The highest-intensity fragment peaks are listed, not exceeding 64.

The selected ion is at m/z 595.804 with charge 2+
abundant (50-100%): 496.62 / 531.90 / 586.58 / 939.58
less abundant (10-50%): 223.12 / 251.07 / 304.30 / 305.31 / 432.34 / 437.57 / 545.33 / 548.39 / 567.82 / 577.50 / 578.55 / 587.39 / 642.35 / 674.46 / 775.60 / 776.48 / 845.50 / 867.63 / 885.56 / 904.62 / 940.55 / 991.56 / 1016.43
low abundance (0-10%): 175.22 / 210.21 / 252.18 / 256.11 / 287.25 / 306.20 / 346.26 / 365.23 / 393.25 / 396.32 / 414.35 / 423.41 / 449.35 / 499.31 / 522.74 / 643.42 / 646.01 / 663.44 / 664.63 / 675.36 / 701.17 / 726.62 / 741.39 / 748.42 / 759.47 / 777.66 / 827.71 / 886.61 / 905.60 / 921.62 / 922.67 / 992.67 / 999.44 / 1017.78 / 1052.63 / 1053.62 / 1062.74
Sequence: GAASETELKER, probability 99%
Chemical formula: C48H83N15O20; From protein: Chaperonin GroEL (groEL, A6QIM7); Organism: Staphylococcus aureus; Specificity: one end was not made by the enzyme; Residues the ladder does not order: G1-A2
Labelled peaks:
586.58  parent-H2O++
531.90  y9++
496.62  y8++
775.60  y6
776.48  y6 M+1
545.33  y4
674.46  y5
991.56  y8
904.62  y7
432.34  y3
304.30  y2
1016.43  b10
905.60  y7 M+1
499.31  b6-H2O
414.35  y3-H2O
992.67  y8 M+1
675.36  y5 M+1
1062.74  y9
759.47  b8
741.39  b8-H2O
175.22  y1
999.44  b10-NH3

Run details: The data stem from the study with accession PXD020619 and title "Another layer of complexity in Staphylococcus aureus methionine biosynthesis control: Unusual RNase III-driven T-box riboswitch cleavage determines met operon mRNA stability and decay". The sample was prepared from Staphylococcus aureus subsp. aureus str. Newman. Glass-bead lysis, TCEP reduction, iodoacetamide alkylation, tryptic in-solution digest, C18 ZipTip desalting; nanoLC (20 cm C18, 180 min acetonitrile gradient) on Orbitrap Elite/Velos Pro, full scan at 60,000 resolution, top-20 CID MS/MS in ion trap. Sample conditions: strain: Newman; material: cells; medium: chemically defined medium without methionine; treatment: methionine addition after methionine deprivation; dose: 10 mM methionine. Proteins were cut into peptides with trypsin. Fragment m/z values are accurate only to about 0.5.